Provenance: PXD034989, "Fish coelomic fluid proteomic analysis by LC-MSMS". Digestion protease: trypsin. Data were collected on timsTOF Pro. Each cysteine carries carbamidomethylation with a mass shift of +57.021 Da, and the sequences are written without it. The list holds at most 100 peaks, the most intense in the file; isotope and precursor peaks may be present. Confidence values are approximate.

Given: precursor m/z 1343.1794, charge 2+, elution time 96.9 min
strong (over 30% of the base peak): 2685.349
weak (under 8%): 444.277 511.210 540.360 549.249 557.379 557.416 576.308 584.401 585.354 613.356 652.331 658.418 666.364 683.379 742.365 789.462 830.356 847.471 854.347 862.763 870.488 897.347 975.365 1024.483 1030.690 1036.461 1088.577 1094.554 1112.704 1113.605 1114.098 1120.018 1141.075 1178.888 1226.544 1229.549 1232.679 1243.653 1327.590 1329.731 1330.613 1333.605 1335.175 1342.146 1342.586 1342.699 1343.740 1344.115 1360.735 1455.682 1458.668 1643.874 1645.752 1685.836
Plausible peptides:
- QALWLADDEEGVGAAEALGMTAVLVR [60%]
Neutral mass: 2684.344 Da
Identified fragments: 540.360 -> y(5)-NH3 | 557.379 -> y(5) | 658.418 -> y(6) | 666.364 -> b(6)-NH3 | 683.379 -> b(6) | 789.462 -> y(7) | 1024.483 -> b(9)-H2O | 1243.653 -> y(24)^2 | 1327.590 -> b(12) | 1455.682 -> b(14) | 1643.874 -> y(17) | 2685.349 -> p